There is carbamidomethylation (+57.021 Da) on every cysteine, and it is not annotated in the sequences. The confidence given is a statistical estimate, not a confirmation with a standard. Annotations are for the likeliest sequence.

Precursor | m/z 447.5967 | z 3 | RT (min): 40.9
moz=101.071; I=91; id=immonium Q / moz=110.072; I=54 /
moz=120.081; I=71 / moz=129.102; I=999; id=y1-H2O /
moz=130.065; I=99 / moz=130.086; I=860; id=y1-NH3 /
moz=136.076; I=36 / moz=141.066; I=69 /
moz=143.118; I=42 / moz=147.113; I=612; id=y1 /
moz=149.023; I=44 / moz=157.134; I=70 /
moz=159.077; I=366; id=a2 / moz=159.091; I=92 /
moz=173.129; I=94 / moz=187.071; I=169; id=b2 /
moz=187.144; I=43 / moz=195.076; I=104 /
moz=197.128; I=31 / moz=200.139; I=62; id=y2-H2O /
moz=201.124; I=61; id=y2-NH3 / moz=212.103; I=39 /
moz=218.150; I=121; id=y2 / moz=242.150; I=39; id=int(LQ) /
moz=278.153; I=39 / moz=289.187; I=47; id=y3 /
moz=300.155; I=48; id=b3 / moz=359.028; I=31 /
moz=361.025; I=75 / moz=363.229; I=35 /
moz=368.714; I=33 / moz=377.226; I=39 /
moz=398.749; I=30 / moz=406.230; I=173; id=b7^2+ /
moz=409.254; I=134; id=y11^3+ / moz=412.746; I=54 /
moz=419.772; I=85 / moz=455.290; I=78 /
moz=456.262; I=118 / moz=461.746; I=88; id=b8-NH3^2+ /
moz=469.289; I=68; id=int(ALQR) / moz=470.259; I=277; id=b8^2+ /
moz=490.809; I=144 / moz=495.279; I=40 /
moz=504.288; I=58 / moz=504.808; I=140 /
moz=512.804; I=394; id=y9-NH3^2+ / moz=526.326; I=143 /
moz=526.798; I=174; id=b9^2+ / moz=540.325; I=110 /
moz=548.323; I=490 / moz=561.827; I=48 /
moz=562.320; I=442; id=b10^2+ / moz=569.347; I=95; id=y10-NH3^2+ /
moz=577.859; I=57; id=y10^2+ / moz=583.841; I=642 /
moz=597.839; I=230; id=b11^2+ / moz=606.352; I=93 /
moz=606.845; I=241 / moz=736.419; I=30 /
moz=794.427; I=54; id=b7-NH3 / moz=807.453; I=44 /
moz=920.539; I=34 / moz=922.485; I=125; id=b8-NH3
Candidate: DALQRARQIAAK
How sure: secure
Calculated monoisotopic mass: 1339.7684 Da | Cleavages seen: 8 of 11 | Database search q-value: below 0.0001 | Taxon: Mus musculus | Observed mass: 1339.768 Da | Order not shown by the fragments: Q4-R7

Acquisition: Organism(s): Mus musculus. Recorded for this sample: fraction: SAX fraction pH 11. The digesting enzyme was trypsin. Fragmentation type: HCD.